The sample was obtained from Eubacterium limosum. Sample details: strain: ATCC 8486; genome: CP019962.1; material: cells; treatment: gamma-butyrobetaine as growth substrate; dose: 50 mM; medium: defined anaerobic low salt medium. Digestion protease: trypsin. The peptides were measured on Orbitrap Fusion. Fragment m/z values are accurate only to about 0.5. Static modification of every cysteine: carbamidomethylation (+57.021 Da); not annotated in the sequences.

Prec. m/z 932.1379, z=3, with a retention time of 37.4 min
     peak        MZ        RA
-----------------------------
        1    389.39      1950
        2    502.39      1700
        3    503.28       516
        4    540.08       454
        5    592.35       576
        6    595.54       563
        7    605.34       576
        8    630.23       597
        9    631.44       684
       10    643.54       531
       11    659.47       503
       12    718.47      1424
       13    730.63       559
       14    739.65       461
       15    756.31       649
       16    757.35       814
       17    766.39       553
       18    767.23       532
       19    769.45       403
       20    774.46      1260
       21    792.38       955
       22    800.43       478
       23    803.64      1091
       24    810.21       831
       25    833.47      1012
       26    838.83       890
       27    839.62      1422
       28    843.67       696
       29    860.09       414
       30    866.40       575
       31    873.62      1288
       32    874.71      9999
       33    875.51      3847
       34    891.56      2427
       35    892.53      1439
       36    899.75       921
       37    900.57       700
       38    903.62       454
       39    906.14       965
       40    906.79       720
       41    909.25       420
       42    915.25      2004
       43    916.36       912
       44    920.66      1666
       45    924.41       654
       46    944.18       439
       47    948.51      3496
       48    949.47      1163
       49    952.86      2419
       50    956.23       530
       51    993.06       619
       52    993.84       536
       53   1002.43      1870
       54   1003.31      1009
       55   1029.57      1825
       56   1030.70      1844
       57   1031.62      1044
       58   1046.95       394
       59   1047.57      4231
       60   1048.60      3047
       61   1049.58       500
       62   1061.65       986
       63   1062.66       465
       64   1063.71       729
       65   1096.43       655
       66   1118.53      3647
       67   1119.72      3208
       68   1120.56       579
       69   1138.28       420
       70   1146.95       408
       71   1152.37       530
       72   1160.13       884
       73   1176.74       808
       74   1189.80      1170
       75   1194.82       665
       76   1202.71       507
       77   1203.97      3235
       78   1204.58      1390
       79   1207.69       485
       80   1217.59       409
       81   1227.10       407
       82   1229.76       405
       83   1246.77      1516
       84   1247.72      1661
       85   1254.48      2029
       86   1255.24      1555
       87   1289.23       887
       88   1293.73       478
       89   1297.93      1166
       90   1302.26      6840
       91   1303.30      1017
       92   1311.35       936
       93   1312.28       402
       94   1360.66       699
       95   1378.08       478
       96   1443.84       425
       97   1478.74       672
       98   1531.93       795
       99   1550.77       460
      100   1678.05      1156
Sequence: SIYLDSIVGVEAETAGAGIDDSEITIR (high)
Matched intensity: 56%
Cleavages seen: 18 of 26
Protein: Bacterial Pleckstrin homology domain-containing protein (B2M23_00195, A0AAC9QY25)
Species: Eubacterium limosum
Observed mass: 2793.392 Da
Order taken from the database: S1-I2, Y3-D5, S6-I7, G9-V10, E13-T14, I19-D20, I26-R27
Peak labels: 389.39 (y_3), 502.39 (y_4), 503.28 (y_4 isotope), 592.35 (b_5), 595.54 (y_11^2), 631.44 (y_5), 659.47 (y_13^2), 718.47 (y_6), 774.46 (y_15^2 or b_7-H2O), 792.38 (b_7), 803.64 (b_16^2), 810.21 (y_16^2), 833.47 (y_7), 838.83 (b_17^2), 873.62 (b_8-H2O), 874.71 (y_17^2), 891.56 (b_8), 892.53 (b_8 isotope), 915.25 (b_19-H2O^2 or y_18-H2O^2), 948.51 (y_8 or b_9), 952.86 (y_19^2), 993.06 (y_20-H2O^2), 1002.43 (y_20^2), 1029.57 (b_10-H2O), 1047.57 (b_10), 1048.60 (b_10 isotope), 1061.65 (y_9), 1062.66 (y_9 isotope), 1118.53 (y_10), 1119.72 (y_10 isotope), 1176.74 (b_11), 1189.80 (y_11), 1203.97 (b_24^2), 1246.77 (y_12), 1247.72 (b_12), 1254.48 (b_25^2), 1297.93 (y_25^2)